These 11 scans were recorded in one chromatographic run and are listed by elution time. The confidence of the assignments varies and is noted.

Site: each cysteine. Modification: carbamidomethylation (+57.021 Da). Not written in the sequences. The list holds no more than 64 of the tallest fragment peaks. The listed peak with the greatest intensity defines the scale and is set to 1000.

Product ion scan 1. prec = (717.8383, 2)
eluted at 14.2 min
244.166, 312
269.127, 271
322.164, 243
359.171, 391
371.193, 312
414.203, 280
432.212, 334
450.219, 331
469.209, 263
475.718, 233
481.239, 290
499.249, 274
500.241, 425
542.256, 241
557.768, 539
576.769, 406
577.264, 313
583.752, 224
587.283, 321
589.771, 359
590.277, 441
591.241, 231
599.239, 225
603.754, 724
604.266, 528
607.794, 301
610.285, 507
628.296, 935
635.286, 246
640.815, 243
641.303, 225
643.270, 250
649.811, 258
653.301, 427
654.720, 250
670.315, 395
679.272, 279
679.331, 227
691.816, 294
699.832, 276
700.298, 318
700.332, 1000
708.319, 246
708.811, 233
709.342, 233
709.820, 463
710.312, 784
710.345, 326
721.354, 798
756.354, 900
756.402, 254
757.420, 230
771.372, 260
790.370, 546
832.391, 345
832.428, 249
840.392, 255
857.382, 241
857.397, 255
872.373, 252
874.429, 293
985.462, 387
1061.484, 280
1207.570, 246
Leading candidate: LQEEQQQTQTTT (firm)
Chemical formula: C57H95N17O26
Bonds covered: 6 of 11
Order taken from the database: L1-E3, Q7-T8
Fragment ions:
244.166, 312 = none
269.127, 271 = none
322.164, 243 = y3
359.171, 391 = none
371.193, 312 = b3
414.203, 280 = none
432.212, 334 = y4-H2O
450.219, 331 = y4
469.209, 263 = none
475.718, 233 = none
481.239, 290 = none
499.249, 274 = none
500.241, 425 = b4
542.256, 241 = none
557.768, 539 = none
576.769, 406 = none
577.264, 313 = none
583.752, 224 = none
587.283, 321 = none
589.771, 359 = none
590.277, 441 = none
591.241, 231 = none
599.239, 225 = none
603.754, 724 = none
604.266, 528 = none
607.794, 301 = none
610.285, 507 = b5-H2O
628.296, 935 = b5
635.286, 246 = none
640.815, 243 = none
641.303, 225 = none
643.270, 250 = none
649.811, 258 = none
653.301, 427 = none
654.720, 250 = none
670.315, 395 = none
679.272, 279 = none
679.331, 227 = y6
691.816, 294 = none
699.832, 276 = none
700.298, 318 = none
700.332, 1000 = none
708.319, 246 = none
708.811, 233 = none
709.342, 233 = none
709.820, 463 = none
710.312, 784 = none
710.345, 326 = none
721.354, 798 = none
756.354, 900 = b6
756.402, 254 = none
757.420, 230 = none
771.372, 260 = none
790.370, 546 = y7-NH3
832.391, 345 = none
832.428, 249 = none
840.392, 255 = none
857.382, 241 = none
857.397, 255 = none
872.373, 252 = none
874.429, 293 = none
985.462, 387 = b8
1061.484, 280 = none
1207.570, 246 = none

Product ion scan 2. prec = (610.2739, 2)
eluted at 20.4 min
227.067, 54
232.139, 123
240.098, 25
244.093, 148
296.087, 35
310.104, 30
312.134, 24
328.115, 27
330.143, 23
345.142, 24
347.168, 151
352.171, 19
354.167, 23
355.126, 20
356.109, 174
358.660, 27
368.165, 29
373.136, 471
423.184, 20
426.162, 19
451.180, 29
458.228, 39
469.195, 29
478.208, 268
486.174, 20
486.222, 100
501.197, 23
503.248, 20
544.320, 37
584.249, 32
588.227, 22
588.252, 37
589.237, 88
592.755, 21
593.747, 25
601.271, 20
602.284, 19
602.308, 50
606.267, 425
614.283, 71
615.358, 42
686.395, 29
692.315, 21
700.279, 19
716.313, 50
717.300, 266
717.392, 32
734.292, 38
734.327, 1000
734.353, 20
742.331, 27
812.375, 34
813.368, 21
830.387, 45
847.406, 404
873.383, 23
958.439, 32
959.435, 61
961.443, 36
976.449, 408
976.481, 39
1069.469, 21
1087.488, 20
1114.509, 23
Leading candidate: DQEIQQMS[Formyl]GR (good)
Chemical formula: C47H78N16O20S
Bonds covered: 7 of 9
Order taken from the database: D1-Q2, G9-R10
Fragment ions:
227.067, 54 = b2-NH3
232.139, 123 = y2
240.098, 25 = none
244.093, 148 = b2
296.087, 35 = none
310.104, 30 = none
312.134, 24 = none
328.115, 27 = none
330.143, 23 = y3-NH3
345.142, 24 = a3
347.168, 151 = y3
352.171, 19 = none
354.167, 23 = none
355.126, 20 = b3-H2O
356.109, 174 = b3-NH3
358.660, 27 = y6-H2O(2+)
368.165, 29 = none
373.136, 471 = b3
423.184, 20 = none
426.162, 19 = none
451.180, 29 = none
458.228, 39 = a4
469.195, 29 = b4-NH3
478.208, 268 = y4
486.174, 20 = none
486.222, 100 = b4
501.197, 23 = none
503.248, 20 = none
544.320, 37 = none
584.249, 32 = none
588.227, 22 = none
588.252, 37 = y5-H2O
589.237, 88 = y5-NH3
592.755, 21 = none
593.747, 25 = none
601.271, 20 = precursor-H2O(2+)
602.284, 19 = none
602.308, 50 = none
606.267, 425 = y5
614.283, 71 = b5
615.358, 42 = none
686.395, 29 = none
692.315, 21 = none
700.279, 19 = none
716.313, 50 = y6-H2O
717.300, 266 = y6-NH3
717.392, 32 = none
734.292, 38 = none
734.327, 1000 = y6
734.353, 20 = none
742.331, 27 = b6
812.375, 34 = none
813.368, 21 = none
830.387, 45 = y7-NH3
847.406, 404 = y7
873.383, 23 = b7
958.439, 32 = y8-H2O
959.435, 61 = y8-NH3
961.443, 36 = none
976.449, 408 = y8
976.481, 39 = none
1069.469, 21 = none
1087.488, 20 = y9-NH3
1114.509, 23 = none

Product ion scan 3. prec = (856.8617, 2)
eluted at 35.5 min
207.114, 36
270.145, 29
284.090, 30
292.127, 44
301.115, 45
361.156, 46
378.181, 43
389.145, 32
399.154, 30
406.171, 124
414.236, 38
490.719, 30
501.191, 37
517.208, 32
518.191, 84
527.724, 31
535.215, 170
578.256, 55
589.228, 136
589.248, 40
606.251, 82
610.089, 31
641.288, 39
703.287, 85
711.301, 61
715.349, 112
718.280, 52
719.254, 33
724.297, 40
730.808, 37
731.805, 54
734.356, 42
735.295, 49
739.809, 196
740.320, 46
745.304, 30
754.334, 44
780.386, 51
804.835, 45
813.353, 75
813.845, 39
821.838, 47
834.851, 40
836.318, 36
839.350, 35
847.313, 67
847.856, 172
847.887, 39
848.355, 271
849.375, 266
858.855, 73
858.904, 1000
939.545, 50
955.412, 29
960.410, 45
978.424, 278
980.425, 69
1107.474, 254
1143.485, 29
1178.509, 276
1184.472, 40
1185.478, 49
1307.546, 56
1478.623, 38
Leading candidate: SFGNEAEEDEEEVTK (firm)
Chemical formula: C70H105N17O33
Bonds covered: 9 of 14
Order taken from the database: E10-K15
Fragment ions:
207.114, 36 = a2
270.145, 29 = none
284.090, 30 = none
292.127, 44 = b3
301.115, 45 = internal-GNE
361.156, 46 = none
378.181, 43 = none
389.145, 32 = b4-NH3
399.154, 30 = none
406.171, 124 = b4
414.236, 38 = none
490.719, 30 = none
501.191, 37 = none
517.208, 32 = b5-H2O
518.191, 84 = b5-NH3
527.724, 31 = none
535.215, 170 = b5
578.256, 55 = a6
589.228, 136 = b6-NH3
589.248, 40 = none
606.251, 82 = b6
610.089, 31 = none
641.288, 39 = none
703.287, 85 = none
711.301, 61 = y12(2+)
715.349, 112 = none
718.280, 52 = none
719.254, 33 = none
724.297, 40 = none
730.808, 37 = y13-H2O(2+)
731.805, 54 = none
734.356, 42 = y6
735.295, 49 = b7
739.809, 196 = y13(2+)
740.320, 46 = none
745.304, 30 = none
754.334, 44 = none
780.386, 51 = none
804.835, 45 = y14-NH3(2+)
813.353, 75 = y14(2+)
813.845, 39 = none
821.838, 47 = none
834.851, 40 = none
836.318, 36 = none
839.350, 35 = none
847.313, 67 = b8-NH3
847.856, 172 = precursor-H2O(2+)
847.887, 39 = none
848.355, 271 = precursor-NH3(2+)
849.375, 266 = y7
858.855, 73 = none
858.904, 1000 = none
939.545, 50 = none
955.412, 29 = none
960.410, 45 = y8-H2O
978.424, 278 = y8
980.425, 69 = none
1107.474, 254 = y9
1143.485, 29 = none
1178.509, 276 = y10
1184.472, 40 = none
1185.478, 49 = none
1307.546, 56 = y11
1478.623, 38 = y13

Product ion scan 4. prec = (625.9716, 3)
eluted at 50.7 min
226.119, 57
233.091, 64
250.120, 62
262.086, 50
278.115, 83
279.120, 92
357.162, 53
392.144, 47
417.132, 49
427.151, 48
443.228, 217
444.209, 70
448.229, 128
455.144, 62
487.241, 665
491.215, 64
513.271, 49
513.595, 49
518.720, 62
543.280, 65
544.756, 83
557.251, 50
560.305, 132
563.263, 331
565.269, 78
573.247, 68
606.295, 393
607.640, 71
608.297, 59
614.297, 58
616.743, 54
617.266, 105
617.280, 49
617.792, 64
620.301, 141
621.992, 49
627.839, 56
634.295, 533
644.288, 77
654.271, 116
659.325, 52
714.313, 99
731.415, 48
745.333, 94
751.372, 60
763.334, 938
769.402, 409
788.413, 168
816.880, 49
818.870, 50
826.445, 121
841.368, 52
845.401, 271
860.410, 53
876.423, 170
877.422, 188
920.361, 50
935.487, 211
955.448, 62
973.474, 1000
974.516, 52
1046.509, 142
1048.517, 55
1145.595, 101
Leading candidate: SVGDDEKVE[Dehydrated]FDIVQGEK (speculative)
Fragment ions:
226.119, 57 = b3-H2O
233.091, 64 = none
250.120, 62 = none
262.086, 50 = none
278.115, 83 = none
279.120, 92 = none
357.162, 53 = b7-H2O(2+)
392.144, 47 = none
417.132, 49 = none
427.151, 48 = none
443.228, 217 = y4-H2O
444.209, 70 = y4-NH3
448.229, 128 = none
455.144, 62 = none
487.241, 665 = none
491.215, 64 = none
513.271, 49 = none
513.595, 49 = none
518.720, 62 = none
543.280, 65 = y5-NH3
544.756, 83 = b10(2+)
557.251, 50 = none
560.305, 132 = y5
563.263, 331 = none
565.269, 78 = none
573.247, 68 = none
606.295, 393 = none
607.640, 71 = none
608.297, 59 = none
614.297, 58 = none
616.743, 54 = none
617.266, 105 = none
617.280, 49 = none
617.792, 64 = none
620.301, 141 = precursor-NH3(3+)
621.992, 49 = none
627.839, 56 = none
634.295, 533 = none
644.288, 77 = none
654.271, 116 = none
659.325, 52 = none
714.313, 99 = none
731.415, 48 = none
745.333, 94 = none
751.372, 60 = none
763.334, 938 = none
769.402, 409 = none
788.413, 168 = y7
816.880, 49 = y14(2+)
818.870, 50 = none
826.445, 121 = none
841.368, 52 = none
845.401, 271 = y15(2+)
860.410, 53 = none
876.423, 170 = none
877.422, 188 = none
920.361, 50 = none
935.487, 211 = y8
955.448, 62 = none
973.474, 1000 = none
974.516, 52 = none
1046.509, 142 = y9
1048.517, 55 = none
1145.595, 101 = y10

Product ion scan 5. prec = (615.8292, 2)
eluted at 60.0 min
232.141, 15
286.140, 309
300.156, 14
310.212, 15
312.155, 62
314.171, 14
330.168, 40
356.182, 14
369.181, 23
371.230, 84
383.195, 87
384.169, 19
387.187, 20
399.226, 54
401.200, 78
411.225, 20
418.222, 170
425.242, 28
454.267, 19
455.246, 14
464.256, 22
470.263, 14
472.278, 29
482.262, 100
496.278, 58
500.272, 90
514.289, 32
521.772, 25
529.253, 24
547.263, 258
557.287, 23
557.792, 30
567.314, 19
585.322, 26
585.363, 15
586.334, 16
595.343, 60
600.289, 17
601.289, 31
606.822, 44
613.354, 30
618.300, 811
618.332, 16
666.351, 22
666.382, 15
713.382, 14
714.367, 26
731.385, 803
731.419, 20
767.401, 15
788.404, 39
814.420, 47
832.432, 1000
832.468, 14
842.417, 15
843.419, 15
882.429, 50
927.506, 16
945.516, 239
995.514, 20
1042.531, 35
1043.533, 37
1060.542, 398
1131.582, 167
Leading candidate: unidentified

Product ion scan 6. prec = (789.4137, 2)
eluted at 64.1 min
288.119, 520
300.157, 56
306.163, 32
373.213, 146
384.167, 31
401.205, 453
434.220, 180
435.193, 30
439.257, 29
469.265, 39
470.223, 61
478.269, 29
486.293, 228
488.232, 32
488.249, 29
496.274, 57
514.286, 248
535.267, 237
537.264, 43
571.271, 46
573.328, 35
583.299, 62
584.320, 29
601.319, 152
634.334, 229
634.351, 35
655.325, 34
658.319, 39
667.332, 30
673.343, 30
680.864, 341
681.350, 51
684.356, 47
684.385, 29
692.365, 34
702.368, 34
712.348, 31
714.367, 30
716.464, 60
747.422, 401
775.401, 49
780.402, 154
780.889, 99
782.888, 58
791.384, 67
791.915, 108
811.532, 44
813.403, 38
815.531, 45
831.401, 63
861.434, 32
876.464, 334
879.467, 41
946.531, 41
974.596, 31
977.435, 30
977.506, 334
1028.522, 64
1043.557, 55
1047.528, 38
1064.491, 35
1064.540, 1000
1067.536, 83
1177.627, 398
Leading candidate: TGEILSTELVT[Formyl]QMK (good)
Chemical formula: C67H116N16O25S
Bonds covered: 8 of 13
Order taken from the database: T1-E3, T11-K14
Fragment ions:
288.119, 520 = b3
300.157, 56 = internal-GEI
306.163, 32 = none
373.213, 146 = a4
384.167, 31 = none
401.205, 453 = b4
434.220, 180 = none
435.193, 30 = none
439.257, 29 = none
469.265, 39 = none
470.223, 61 = none
478.269, 29 = none
486.293, 228 = a5
488.232, 32 = none
488.249, 29 = none
496.274, 57 = b5-H2O
514.286, 248 = b5
535.267, 237 = y4
537.264, 43 = none
571.271, 46 = none
573.328, 35 = a6
583.299, 62 = b6-H2O
584.320, 29 = none
601.319, 152 = b6
634.334, 229 = y5
634.351, 35 = none
655.325, 34 = none
658.319, 39 = none
667.332, 30 = none
673.343, 30 = none
680.864, 341 = none
681.350, 51 = none
684.356, 47 = b7-H2O
684.385, 29 = none
692.365, 34 = none
702.368, 34 = b7
712.348, 31 = none
714.367, 30 = none
716.464, 60 = none
747.422, 401 = y6
775.401, 49 = none
780.402, 154 = precursor-H2O(2+)
780.889, 99 = precursor-NH3(2+)
782.888, 58 = none
791.384, 67 = none
791.915, 108 = none
811.532, 44 = none
813.403, 38 = b8-H2O
815.531, 45 = none
831.401, 63 = b8
861.434, 32 = none
876.464, 334 = y7
879.467, 41 = none
946.531, 41 = none
974.596, 31 = none
977.435, 30 = none
977.506, 334 = y8
1028.522, 64 = none
1043.557, 55 = b10
1047.528, 38 = y9-NH3
1064.491, 35 = none
1064.540, 1000 = y9
1067.536, 83 = none
1177.627, 398 = y10

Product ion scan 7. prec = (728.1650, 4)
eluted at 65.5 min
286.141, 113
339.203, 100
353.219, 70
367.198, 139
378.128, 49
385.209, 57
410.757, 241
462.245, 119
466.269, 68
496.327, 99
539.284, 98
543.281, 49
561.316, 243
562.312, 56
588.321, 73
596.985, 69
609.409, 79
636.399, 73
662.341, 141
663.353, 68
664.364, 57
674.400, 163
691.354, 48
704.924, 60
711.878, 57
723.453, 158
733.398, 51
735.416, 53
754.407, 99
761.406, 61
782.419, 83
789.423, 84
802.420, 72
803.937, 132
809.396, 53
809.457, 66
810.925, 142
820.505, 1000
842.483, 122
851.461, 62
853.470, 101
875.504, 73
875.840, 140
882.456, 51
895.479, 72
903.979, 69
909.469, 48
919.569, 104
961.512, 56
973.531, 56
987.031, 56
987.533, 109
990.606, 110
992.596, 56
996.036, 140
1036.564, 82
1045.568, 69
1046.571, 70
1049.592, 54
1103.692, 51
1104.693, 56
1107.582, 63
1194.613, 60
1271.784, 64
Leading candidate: not identified

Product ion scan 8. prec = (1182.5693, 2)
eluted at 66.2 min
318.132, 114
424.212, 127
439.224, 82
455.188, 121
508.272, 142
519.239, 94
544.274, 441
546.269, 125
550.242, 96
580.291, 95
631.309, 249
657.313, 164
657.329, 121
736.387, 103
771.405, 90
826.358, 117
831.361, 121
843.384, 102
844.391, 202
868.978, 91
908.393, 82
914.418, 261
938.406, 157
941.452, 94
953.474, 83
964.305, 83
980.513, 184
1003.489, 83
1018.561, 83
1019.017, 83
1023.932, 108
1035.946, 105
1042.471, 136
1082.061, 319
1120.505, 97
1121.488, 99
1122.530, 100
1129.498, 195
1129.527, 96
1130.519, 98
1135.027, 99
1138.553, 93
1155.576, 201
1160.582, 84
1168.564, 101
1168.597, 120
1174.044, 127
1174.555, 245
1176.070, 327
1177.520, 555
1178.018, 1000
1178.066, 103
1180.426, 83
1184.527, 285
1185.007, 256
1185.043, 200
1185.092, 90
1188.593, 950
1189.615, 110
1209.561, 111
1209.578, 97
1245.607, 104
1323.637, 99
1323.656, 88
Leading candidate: unidentified

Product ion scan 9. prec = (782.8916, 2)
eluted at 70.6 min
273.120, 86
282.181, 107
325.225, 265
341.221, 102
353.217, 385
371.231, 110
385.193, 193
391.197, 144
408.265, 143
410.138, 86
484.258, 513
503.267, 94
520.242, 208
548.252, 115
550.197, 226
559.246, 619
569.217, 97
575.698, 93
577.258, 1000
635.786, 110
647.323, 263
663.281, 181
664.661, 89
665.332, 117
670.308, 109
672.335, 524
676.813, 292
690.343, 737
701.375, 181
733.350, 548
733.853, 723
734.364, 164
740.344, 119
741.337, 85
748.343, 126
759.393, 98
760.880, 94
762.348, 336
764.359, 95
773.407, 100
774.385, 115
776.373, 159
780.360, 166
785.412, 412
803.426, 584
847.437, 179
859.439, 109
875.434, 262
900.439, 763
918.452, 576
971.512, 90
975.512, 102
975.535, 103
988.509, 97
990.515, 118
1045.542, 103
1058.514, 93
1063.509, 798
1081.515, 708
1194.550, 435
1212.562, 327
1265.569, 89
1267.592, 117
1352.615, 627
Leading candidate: VISAMYD[Dehydrated]LIGETDR (fair); VIS[Dehydrated]AMYDLIGETDR (speculative)
Fragment ions, assuming the first:
273.120, 86 = y2-NH3
282.181, 107 = b3-H2O
325.225, 265 = none
341.221, 102 = none
353.217, 385 = b4-H2O
371.231, 110 = b4
385.193, 193 = none
391.197, 144 = y3
408.265, 143 = none
410.138, 86 = none
484.258, 513 = b5-H2O
503.267, 94 = none
520.242, 208 = y4
548.252, 115 = none
550.197, 226 = none
559.246, 619 = y5-H2O
569.217, 97 = none
575.698, 93 = none
577.258, 1000 = y5
635.786, 110 = none
647.323, 263 = b6-H2O
663.281, 181 = none
664.661, 89 = none
665.332, 117 = b6
670.308, 109 = none
672.335, 524 = y6-H2O
676.813, 292 = y12(2+)
690.343, 737 = y6
701.375, 181 = none
733.350, 548 = y13(2+)
733.853, 723 = y13(2+) 13C
734.364, 164 = none
740.344, 119 = none
741.337, 85 = none
748.343, 126 = none
759.393, 98 = none
760.880, 94 = none
762.348, 336 = b7
764.359, 95 = none
773.407, 100 = none
774.385, 115 = precursor-NH3(2+)
776.373, 159 = none
780.360, 166 = none
785.412, 412 = y7-H2O
803.426, 584 = y7
847.437, 179 = a8
859.439, 109 = none
875.434, 262 = b8
900.439, 763 = y8
918.452, 576 = none
971.512, 90 = none
975.512, 102 = none
975.535, 103 = none
988.509, 97 = b9
990.515, 118 = none
1045.542, 103 = b10
1058.514, 93 = none
1063.509, 798 = y9
1081.515, 708 = none
1194.550, 435 = y10
1212.562, 327 = none
1265.569, 89 = y11
1267.592, 117 = none
1352.615, 627 = y12

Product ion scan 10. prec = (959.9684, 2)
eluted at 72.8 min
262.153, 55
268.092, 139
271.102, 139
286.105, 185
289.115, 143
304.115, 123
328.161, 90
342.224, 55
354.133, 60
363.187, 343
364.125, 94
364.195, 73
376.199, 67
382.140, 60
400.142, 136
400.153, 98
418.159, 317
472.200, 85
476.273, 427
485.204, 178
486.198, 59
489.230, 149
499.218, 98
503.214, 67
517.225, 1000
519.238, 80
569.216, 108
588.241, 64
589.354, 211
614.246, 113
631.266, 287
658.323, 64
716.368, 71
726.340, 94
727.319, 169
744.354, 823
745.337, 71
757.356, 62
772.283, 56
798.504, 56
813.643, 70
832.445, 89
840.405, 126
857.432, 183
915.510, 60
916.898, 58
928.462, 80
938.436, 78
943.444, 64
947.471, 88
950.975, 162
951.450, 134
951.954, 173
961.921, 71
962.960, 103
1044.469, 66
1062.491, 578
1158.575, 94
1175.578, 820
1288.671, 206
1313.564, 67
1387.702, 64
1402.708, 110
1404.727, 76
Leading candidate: S[Formyl]SSNINIIDDNEILSEK (speculative); SS[Formyl]SNINIIDDNEILSEK (speculative); SSS[Formyl]NINIIDDNEILSEK (speculative)
Fragment ions, assuming the first:
262.153, 55 = none
268.092, 139 = none
271.102, 139 = internal-SSN-H2O
286.105, 185 = none
289.115, 143 = internal-SSN
304.115, 123 = none
328.161, 90 = none
342.224, 55 = none
354.133, 60 = none
363.187, 343 = y3
364.125, 94 = none
364.195, 73 = none
376.199, 67 = none
382.140, 60 = none
400.142, 136 = none
400.153, 98 = none
418.159, 317 = none
472.200, 85 = none
476.273, 427 = y4
485.204, 178 = none
486.198, 59 = none
489.230, 149 = a5
499.218, 98 = b5-H2O
503.214, 67 = none
517.225, 1000 = b5
519.238, 80 = none
569.216, 108 = none
588.241, 64 = none
589.354, 211 = y5
614.246, 113 = b6-NH3
631.266, 287 = b6
658.323, 64 = none
716.368, 71 = none
726.340, 94 = b7-H2O
727.319, 169 = b7-NH3
744.354, 823 = b7
745.337, 71 = none
757.356, 62 = none
772.283, 56 = none
798.504, 56 = none
813.643, 70 = none
832.445, 89 = y7
840.405, 126 = b8-NH3
857.432, 183 = b8
915.510, 60 = none
916.898, 58 = none
928.462, 80 = none
938.436, 78 = none
943.444, 64 = none
947.471, 88 = y8
950.975, 162 = precursor-H2O(2+)
951.450, 134 = precursor-NH3(2+)
951.954, 173 = precursor-NH3(2+) 13C
961.921, 71 = none
962.960, 103 = none
1044.469, 66 = y9-H2O
1062.491, 578 = y9
1158.575, 94 = none
1175.578, 820 = y10
1288.671, 206 = y11
1313.564, 67 = b12-NH3
1387.702, 64 = none
1402.708, 110 = y12
1404.727, 76 = none

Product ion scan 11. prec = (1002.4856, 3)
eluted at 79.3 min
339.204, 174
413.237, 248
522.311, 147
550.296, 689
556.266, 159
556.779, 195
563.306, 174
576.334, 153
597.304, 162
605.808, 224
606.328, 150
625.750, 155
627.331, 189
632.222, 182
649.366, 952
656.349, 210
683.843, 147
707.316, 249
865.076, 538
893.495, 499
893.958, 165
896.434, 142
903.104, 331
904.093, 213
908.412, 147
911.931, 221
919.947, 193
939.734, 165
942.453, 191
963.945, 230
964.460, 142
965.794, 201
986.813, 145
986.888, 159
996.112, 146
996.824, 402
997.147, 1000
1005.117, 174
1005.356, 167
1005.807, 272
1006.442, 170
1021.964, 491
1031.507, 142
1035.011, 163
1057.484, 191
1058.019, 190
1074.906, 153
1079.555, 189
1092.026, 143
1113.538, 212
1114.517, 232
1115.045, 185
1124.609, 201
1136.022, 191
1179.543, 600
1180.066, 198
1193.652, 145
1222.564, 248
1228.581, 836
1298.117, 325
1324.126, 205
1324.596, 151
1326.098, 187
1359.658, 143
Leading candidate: unassigned

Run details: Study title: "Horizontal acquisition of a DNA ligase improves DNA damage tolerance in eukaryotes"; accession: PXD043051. Species: Adineta vaga. The sample: material: whole animal soluble protein extract. Proteins were cut into peptides with trypsin. These spectra were measured on timsTOF Pro.